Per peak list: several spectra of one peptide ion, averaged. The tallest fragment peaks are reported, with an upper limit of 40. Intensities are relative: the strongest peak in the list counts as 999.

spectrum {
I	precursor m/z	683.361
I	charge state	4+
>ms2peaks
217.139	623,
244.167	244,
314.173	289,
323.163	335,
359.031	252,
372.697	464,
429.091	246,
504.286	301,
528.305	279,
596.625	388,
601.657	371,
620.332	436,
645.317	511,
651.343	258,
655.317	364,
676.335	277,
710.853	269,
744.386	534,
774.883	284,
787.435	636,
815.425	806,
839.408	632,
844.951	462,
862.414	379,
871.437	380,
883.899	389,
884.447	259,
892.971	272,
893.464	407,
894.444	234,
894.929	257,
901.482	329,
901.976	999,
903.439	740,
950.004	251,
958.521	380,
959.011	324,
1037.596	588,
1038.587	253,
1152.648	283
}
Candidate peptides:
- RNM(+15.99)INVALNN(+0.98)GTLQHPVKGVHTGSR 90%
PTMs: oxidation on M3 and deamidation on N10
Calculated mass: 2729.4144 Da
Source protein: Small ribosomal subunit protein uS5 (rpsE, P0A7W1)
Residues: 69-93
Residues whose order the peaks leave open: R1-N5, G11-H15, P16-R25
Fragment ions:
901.976,y17++
815.425,b7+
787.435,y15++
1037.596,y10+
744.386,b6+
645.317,b5+
372.697,b6++
844.951,y16++
893.464,y17-NH3++
958.521,y18++
601.657,y17+++
323.163,b5++
959.011,y18++ M+1
892.971,y17-H2O++
1038.587,y10+ M+1
950.004,y18-NH3++

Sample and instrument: Source species: Escherichia coli. Acquired with HCD fragmentation.